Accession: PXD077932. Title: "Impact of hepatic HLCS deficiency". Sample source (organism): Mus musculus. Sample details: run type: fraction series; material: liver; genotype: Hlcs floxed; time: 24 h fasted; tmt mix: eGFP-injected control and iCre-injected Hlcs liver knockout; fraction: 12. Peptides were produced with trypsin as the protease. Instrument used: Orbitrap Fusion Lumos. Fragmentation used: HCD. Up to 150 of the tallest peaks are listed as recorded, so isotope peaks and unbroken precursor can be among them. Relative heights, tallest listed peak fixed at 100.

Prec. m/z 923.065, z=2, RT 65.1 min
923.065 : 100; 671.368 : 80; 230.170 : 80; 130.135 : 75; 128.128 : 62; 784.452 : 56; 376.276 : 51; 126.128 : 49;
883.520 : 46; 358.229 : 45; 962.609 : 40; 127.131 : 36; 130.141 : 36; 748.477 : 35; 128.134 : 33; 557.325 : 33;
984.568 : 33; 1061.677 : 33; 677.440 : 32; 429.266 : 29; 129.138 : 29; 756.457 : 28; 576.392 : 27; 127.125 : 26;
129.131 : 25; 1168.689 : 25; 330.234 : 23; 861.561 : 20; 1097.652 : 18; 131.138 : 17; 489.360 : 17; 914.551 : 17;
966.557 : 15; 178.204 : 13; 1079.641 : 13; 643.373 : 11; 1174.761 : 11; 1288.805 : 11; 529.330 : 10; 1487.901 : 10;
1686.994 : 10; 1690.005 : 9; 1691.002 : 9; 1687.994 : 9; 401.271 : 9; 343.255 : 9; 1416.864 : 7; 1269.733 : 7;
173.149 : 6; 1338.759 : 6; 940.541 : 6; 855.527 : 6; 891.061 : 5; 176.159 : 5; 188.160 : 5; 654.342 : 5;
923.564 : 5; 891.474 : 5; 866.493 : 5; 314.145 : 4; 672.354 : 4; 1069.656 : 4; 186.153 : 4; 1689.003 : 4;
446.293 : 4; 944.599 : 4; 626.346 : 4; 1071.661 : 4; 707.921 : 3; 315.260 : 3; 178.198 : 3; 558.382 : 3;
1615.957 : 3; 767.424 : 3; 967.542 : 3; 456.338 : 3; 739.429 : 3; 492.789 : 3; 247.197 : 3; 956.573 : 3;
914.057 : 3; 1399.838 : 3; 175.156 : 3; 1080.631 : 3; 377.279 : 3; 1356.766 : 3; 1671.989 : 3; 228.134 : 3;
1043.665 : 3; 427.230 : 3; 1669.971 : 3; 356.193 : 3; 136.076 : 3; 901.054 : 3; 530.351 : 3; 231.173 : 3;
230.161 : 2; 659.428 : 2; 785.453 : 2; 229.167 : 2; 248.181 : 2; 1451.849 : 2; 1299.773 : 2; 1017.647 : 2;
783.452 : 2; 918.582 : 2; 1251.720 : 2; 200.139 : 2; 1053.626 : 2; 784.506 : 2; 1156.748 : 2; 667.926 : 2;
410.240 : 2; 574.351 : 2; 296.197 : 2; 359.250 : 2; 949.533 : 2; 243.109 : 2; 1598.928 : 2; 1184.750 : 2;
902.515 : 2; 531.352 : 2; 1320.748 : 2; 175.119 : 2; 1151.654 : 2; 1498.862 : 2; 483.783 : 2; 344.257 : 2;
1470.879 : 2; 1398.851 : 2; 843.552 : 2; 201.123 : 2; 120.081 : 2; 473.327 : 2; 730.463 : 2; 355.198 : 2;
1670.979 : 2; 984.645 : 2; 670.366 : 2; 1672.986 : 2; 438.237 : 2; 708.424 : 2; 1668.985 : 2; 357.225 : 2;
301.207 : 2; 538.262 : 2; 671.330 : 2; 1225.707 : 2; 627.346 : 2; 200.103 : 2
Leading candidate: [+229.1629]-QAQNIVTLATSIK[+229.1629], probability 99%
Share of listed intensity explained: 86%; Neutral mass: 1844.115 Da
Interpreted peaks: reporter ion 126.128; reporter ion 127.125; reporter ion 127.131; reporter ion 128.128; reporter ion 128.134; reporter ion 129.131; reporter ion 129.138; reporter ion 130.135; reporter ion 130.141; reporter ion 131.138; AQ internal 200.103; NI-CO internal 200.139; VT internal 201.123; NI internal 228.134; intact tag 230.170; intact tag isotope 231.173; QN internal 243.109; AQN internal 314.145; a(1) 330.234; QNI internal 356.193; b(1) 358.229; y(1)-NH3 359.250; y(1) 376.276; y(1) isotope 377.279; a(2) 401.271; AQNI internal 427.230; b(2) 429.266; y(2) 489.360; a(3) 529.330; b(3) 557.325; y(3)-H2O 558.382; y(3) 576.392; a(4) 643.373; b(4)-NH3 654.342; y(4)-H2O 659.428; b(4) 671.368; y(4) 677.440; y(5)-H2O 730.463; y(5) 748.477; a(5) 756.457; b(5)-NH3 767.424; b(5) 784.452; b(5) isotope 785.453; y(6)-H2O 843.552; a(6) 855.527; y(6) 861.561; b(6)-NH3 866.493; b(6) 883.520; prec-H2O^2+ 914.057; prec-NH3^2+ 914.551; prec^2+ 923.065; prec^2+ isotope 923.564; y(7)-H2O 944.599; a(7) 956.573; y(7) 962.609; b(7)-H2O 966.557; b(7)-NH3 967.542; b(7) 984.568; y(8)-H2O 1043.665; y(8) 1061.677; a(8) 1069.656; b(8)-H2O 1079.641; b(8)-NH3 1080.631; b(8) 1097.652; b(9)-NH3 1151.654; y(9)-H2O 1156.748; b(9) 1168.689; y(9) 1174.761; b(10)-H2O 1251.720; b(10) 1269.733; y(10) 1288.805; b(11)-H2O 1338.759; b(11) 1356.766; y(11)-H2O 1398.851; y(11)-NH3 1399.838; y(11) 1416.864; b(12)-H2O 1451.849; y(12)-NH3 1470.879; y(12) 1487.901